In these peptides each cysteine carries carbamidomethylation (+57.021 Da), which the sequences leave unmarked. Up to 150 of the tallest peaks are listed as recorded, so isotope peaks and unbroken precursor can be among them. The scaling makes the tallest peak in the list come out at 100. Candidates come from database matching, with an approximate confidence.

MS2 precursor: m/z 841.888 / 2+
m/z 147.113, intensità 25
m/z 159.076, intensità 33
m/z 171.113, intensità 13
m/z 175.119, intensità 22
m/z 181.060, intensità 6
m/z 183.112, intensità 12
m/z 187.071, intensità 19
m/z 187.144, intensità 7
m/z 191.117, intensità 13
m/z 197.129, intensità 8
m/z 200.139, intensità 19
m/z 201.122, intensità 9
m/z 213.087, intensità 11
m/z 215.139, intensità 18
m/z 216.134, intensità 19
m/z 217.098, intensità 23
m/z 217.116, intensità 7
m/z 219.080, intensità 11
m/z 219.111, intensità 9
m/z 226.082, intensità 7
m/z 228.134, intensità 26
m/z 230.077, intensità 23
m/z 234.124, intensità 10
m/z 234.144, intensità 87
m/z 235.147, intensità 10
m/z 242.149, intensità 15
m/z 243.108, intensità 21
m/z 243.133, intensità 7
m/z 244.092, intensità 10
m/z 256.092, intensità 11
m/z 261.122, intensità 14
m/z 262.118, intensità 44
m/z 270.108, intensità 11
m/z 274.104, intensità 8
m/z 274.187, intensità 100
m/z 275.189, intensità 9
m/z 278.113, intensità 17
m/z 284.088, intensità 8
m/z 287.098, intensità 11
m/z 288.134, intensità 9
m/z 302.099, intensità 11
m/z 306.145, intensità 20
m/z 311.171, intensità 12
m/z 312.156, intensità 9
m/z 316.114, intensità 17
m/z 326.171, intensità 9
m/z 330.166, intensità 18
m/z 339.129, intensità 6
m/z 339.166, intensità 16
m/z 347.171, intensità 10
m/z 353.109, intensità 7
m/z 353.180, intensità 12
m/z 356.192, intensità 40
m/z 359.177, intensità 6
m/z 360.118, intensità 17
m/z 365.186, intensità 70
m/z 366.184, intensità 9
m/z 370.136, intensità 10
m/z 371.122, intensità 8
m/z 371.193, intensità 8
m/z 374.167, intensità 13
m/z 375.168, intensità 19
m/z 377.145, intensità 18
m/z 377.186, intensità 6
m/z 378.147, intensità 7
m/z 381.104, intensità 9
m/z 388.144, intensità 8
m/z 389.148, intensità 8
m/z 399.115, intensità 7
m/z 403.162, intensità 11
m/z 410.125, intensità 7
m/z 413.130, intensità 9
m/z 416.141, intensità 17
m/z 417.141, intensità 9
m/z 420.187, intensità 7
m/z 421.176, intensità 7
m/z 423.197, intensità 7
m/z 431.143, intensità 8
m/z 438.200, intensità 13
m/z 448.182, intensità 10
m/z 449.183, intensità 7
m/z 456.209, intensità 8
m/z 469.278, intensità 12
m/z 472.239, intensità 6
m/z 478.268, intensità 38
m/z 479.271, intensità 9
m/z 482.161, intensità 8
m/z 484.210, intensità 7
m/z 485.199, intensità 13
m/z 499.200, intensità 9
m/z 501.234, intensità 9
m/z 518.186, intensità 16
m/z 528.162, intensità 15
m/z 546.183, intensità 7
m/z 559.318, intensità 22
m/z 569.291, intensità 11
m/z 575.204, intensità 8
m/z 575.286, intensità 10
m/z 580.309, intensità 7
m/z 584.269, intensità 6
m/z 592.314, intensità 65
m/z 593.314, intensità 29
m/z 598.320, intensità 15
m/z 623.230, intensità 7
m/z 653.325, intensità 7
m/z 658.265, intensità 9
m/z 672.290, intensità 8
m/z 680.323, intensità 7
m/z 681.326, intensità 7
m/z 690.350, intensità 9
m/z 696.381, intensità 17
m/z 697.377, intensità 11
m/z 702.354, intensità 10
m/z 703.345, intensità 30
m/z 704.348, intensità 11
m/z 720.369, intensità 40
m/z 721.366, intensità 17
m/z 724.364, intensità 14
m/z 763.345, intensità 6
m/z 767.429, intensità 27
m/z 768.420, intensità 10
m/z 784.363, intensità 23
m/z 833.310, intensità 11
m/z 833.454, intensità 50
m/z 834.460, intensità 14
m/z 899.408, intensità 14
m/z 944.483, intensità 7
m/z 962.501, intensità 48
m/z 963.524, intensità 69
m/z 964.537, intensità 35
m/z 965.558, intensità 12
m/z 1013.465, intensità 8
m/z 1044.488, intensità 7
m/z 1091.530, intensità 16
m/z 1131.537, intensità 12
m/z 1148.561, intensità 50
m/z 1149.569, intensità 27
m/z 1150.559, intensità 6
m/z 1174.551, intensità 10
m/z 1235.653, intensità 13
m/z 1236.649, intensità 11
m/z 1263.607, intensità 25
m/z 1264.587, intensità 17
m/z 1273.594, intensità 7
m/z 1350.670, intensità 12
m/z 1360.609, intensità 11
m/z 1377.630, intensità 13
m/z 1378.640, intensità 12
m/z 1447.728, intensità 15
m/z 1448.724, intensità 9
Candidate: SAFNDGEELQNLMSK [99%]
PTMs: none | Formula: C70H111N19O27S | Monoisotopic mass: 1681.7618 Da | From protein: Ubiquitin-activating enzyme E1 1 (MMYC01_204846, A0A175W5A8) | Location: 798-812 | Organism: Madurella mycetomatis | Stretches of unproven order: S1-A2
Fragment assignments: 147.113 is y1; 234.144 is y2; 365.186 is y3; 478.268 is y4; 592.314 is y5; 720.369 is y6; 833.454 is y7; 962.501 is y8; 1091.530 is y9; 1148.561 is y10; 1377.630 is y12; 159.076 is b2; 306.145 is b3; 420.187 is b4; 216.134 is y2-H2O; 217.116 is y2-NH3; 347.171 is y3-H2O; 575.286 is y5-NH3; 702.354 is y6-H2O; 703.345 is y6-NH3; 944.483 is y8-H2O; 1131.537 is y10-NH3; 1360.609 is y12-NH3; 288.134 is b3-H2O; 403.162 is b4-NH3; 518.186 is b5-NH3; 575.204 is b6-NH3; 284.088 is internal DGE-H2O; 287.098 is internal NDG; 302.099 is internal DGE; 316.114 is internal GEE; 353.180 is internal ELQ-H2O; 356.192 is internal LQN; 359.177 is internal NLM; 371.193 is internal ELQ; 377.145 is internal FND; 416.141 is internal NDGE; 431.143 is internal DGEE; 448.182 is internal AFND; 469.278 is internal LQNL; 235.147 is y2 isotope; 378.147 is internal FND isotope; 417.141 is internal NDGE isotope; 449.183 is internal AFND isotope; 479.271 is y4 isotope; 593.314 is y5 isotope; 704.348 is y6-NH3 isotope; 721.366 is y6 isotope; 834.460 is y7 isotope; 1149.569 is y10 isotope; 1378.640 is y12 isotope

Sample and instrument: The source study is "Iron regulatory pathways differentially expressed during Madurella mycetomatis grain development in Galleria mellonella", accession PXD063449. Organism of origin: Madurella mycetomatis. Sample details: strain: MM55; material: mycelia; treatment: iron limitation; time: 7 days; medium: iron-deplete yeast nitrogen base with glucose and glutamine, pH 6.5; extract: SDS lysate, FASP tryptic digest. The peptides result from digestion with trypsin. The instrument in this experiment was Q Exactive; ions were fragmented by HCD.